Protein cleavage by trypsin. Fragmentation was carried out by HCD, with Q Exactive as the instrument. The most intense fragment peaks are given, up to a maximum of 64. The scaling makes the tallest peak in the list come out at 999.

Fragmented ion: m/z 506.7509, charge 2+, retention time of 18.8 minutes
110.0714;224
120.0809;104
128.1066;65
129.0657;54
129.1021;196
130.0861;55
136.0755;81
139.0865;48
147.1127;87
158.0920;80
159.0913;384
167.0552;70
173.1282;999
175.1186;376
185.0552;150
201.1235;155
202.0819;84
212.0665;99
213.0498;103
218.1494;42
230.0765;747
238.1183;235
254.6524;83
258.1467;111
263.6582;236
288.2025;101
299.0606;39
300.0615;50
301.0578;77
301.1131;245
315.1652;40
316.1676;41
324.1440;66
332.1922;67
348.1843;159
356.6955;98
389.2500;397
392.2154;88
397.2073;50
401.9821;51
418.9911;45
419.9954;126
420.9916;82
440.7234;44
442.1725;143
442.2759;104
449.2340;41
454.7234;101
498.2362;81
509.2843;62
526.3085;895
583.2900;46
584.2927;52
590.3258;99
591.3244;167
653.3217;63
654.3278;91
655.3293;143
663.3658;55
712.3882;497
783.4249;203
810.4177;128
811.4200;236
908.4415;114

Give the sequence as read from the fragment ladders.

From precursor m/z 506.7509 and charge 2+, the neutral mass comes to 1011.487 Da.

y ions: C-terminus first, starting mass water plus a proton (19.018):
y1 175.1186: +156.1008 = R
y2 288.2025: +113.0839 = L/I
y3 389.2500: +101.0475 = T
y4 526.3085: +137.0585 = H
y5 712.3882: +186.0797 = W
y6 783.4249: +71.0367 = A
MH+ minus the last y ion: 229.07 = a gap, perhaps D + N

b series read N-terminus first; origin at a proton (1.007):
b2 230.0765: +229.0692 = a gap, perhaps D + N
b3 301.1131: +71.0366 = A

Combined: (229.0692 Da)AWHTLR. These steps give only the mass of each gap. Leu and Ile weigh the same, so both are written L.

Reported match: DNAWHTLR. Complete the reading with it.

229.0692 = DN (calculated 229.070)
Total: 1011.489 Da calculated, 1011.487 Da from the precursor.

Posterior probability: 99%
Explained peaks: 175.12 is y1; 288.20 is y2; 389.25 is y3; 526.31 is y4; 263.66 is y4++; 712.39 is y5; 356.70 is y5++; 783.42 is y6; 392.22 is y6++; 449.23 is y7++; 230.08 is b2; 301.11 is b3; 158.09 is y1-NH3; 509.28 is y4-NH3; 254.65 is y4-H2O++; 348.18 is y5-NH3++; 440.72 is y7-NH3++; 212.07 is b2-H2O; 213.05 is b2-NH3; 202.08 is a2; 498.24 is precursor-NH3++; 324.14 is int(WH); 110.07 is Imm-H; 159.09 is Imm-W